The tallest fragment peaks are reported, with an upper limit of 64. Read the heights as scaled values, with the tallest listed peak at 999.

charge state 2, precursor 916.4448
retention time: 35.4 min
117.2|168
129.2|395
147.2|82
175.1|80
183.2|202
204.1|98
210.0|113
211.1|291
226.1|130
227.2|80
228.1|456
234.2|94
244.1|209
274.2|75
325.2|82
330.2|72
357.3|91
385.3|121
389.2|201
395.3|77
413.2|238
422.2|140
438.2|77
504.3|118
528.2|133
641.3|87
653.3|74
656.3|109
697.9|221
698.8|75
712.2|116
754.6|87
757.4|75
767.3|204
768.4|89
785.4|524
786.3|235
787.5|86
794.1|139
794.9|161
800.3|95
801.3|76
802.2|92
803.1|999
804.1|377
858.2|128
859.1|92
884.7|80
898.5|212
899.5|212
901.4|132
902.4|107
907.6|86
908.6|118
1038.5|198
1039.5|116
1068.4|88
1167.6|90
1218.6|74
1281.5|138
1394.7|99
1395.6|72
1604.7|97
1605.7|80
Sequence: VQPILNEHTFC[Carbamidomethyl]AGMSK
How sure: near certain, 99%
Molecular formula: C79H126N22O24S2
Monoisotopic mass: 1830.8757 Da
Backbone bonds with an ion: 12 of 15
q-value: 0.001
Protein match: Haptoglobin (HP, P00738)
Position in protein: 330-345
Precursor neutral mass: 1830.875 Da
Residues the ladder does not order: V1-Q2, C11-A12, G13-M14
Peaks accounted for: 803.1 -> y14++, 228.1 -> b2, 129.2 -> y1-H2O, 211.1 -> b2-NH3, 697.9 -> y12++, 1038.5 -> y9, 422.2 -> y4, 1281.5 -> y11, 901.4 -> y8, 1039.5 -> y9 isotope, 210.0 -> b2-H2O, 1394.7 -> y12, 1604.7 -> y14, 800.3 -> y7, 234.2 -> y2, 1167.6 -> y10, 641.3 -> y11++, 754.6 -> y13++, 907.6 -> p-H2O++, 325.2 -> b3, 147.2 -> y1, 1605.7 -> y14 isotope, 438.2 -> b4, 653.3 -> y6, 1395.6 -> y12 isotope

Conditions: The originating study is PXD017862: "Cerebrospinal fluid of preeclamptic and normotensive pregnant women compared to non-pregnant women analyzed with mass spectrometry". Species sampled: Homo sapiens. CSF (1 mL) taken before anesthetic administration, centrifuged within one hour, stored at -80 °C; label-free LC-MS/MS on an Orbitrap Fusion Lumos. Sample conditions: material: cerebrospinal fluid; clinical group: non-pregnant. Protease: trypsin. MS/MS on Orbitrap Fusion Lumos, fragmentation by HCD. Fragments were measured at unit resolution, so match them within 0.5 m/z.